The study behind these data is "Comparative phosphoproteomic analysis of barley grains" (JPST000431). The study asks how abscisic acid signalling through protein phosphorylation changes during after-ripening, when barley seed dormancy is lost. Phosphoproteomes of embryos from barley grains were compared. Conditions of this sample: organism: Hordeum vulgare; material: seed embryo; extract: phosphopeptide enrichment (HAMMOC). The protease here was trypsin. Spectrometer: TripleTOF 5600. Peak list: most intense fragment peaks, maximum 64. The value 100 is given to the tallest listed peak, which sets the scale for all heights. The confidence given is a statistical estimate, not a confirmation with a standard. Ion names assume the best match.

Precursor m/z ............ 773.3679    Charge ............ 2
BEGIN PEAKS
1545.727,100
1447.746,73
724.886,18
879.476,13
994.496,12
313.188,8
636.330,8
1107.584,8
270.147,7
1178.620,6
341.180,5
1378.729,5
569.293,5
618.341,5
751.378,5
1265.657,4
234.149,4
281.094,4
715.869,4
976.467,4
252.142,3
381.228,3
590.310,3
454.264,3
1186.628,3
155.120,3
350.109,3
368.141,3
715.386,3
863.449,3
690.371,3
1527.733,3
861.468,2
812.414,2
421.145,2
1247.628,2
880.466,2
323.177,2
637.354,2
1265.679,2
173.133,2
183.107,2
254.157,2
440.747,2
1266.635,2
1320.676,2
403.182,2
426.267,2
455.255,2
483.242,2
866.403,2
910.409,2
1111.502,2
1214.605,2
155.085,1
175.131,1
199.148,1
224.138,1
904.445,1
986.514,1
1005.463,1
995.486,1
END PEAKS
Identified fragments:
mz,ion
234.149,y2 +SK
636.330,y6
879.476,y8 +SR
994.496,y9 +D
1107.584,y10 +L
1178.620,y11 +A
1265.657,y12 +S
1378.729,y13 +L
281.094,b2 +S[+79.9663]L
910.409,b8
861.468,y8-18
976.467,y9-18
1247.628,y12-18
270.147,b3-98
350.109,b3-18
341.180,b4-98
421.145,b4-18
454.264,b5-98
569.293,b6-98
812.414,b8-98
1214.605,b12-98
Suggested sequence: S[+79.9663]LSALDSRPGTFSK, probability 99%
PTMs: phosphorylation on S1
Theoretical neutral mass: 1544.7236 Da
Matched intensity: 27%
Bonds covered: 8 of 13
Residues the ladder does not order: S7-R8, P9-F12, S13-K14